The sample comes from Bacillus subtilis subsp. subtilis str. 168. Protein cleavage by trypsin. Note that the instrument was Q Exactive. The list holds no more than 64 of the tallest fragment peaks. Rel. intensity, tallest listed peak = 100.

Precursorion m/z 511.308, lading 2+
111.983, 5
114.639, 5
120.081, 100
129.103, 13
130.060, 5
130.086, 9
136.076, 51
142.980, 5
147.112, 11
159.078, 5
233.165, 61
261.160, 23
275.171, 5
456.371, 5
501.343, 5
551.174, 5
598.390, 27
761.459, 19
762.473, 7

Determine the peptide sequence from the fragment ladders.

Converting the precursor at m/z 511.308 (2+) to neutral mass gives 1020.601 Da.

Reading from the C-terminal end, the y series starts at water plus a proton (19.018):
y1 147.112: +128.094 = K
y2 275.171: +128.059 = Q
y4 501.343: +226.172 = maybe L/I + L/I
y5 598.390: +97.047 = P
y6 761.459: +163.069 = Y
What is left from the last y ion to MH+: 260.15 = a gap, perhaps F + L/I

Partial sequence: [260.15]YP[226.172]QK.

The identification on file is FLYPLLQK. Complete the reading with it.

Gap 260.15 -> FL (260.152)
Gap 226.172 -> LL (226.168)
Its calculated mass is 1020.601 Da, and the precursor gives 1020.601.

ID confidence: secure
Annotation: imm. F at 120.081, y1-H2O at 129.103, y1-NH3 at 130.086, imm. Y at 136.076, y1 at 147.112, a2 at 233.165, b2 at 261.160, y2 at 275.171, y4 at 501.343, y5 at 598.390, y6 at 761.459